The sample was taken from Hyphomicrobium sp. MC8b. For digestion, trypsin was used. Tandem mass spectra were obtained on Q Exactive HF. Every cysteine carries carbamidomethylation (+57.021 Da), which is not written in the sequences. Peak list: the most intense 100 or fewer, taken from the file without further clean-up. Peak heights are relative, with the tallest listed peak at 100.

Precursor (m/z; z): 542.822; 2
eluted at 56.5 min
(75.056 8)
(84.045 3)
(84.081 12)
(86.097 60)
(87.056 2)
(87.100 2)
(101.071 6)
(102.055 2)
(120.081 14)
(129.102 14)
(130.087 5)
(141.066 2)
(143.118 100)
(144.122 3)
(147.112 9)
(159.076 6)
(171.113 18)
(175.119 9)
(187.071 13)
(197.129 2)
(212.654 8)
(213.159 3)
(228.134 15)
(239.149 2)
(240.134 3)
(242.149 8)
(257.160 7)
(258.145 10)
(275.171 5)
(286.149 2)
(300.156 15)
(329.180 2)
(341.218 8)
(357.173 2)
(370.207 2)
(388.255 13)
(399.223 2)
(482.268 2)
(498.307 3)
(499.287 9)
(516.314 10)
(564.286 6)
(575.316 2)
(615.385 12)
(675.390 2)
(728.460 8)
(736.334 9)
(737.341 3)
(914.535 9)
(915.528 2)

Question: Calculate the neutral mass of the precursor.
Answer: Applying (m/z − 1.00728) × 2 yields 1083.629 Da.

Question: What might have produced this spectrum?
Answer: GIGELVQLQK, 99%

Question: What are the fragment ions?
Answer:
84.045,Imm-E-H2O
84.081,Imm-K-NH3
86.097,Imm-L/I
87.100,Imm-L/I iso1
101.071,Imm-Q
102.055,Imm-E
129.102,y1-H2O
130.087,y1-NH3
143.118,a2
144.122,a2 iso1
147.112,y1
159.076,int GE-CO
171.113,b2
187.071,int GE
213.159,int LV
228.134,b3
242.149,int QL
257.160,y2-H2O
258.145,y2-NH3
275.171,y2
300.156,int IGE
329.180,a4
341.218,int LVQ
357.173,b4
370.207,int QLQ
388.255,y3
399.223,int GELV
499.287,y4-NH3
516.314,y4
615.385,y5
728.460,y6
914.535,y8

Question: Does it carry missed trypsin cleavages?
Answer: None were missed.

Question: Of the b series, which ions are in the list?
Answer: b2, b3 and b4.

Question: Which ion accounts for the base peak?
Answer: m/z 143.118, ion a2, the first 2 residues (GI), charge 1+, minus CO.

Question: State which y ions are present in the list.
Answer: y1, y2, y3, y4, y5, y6 and y8.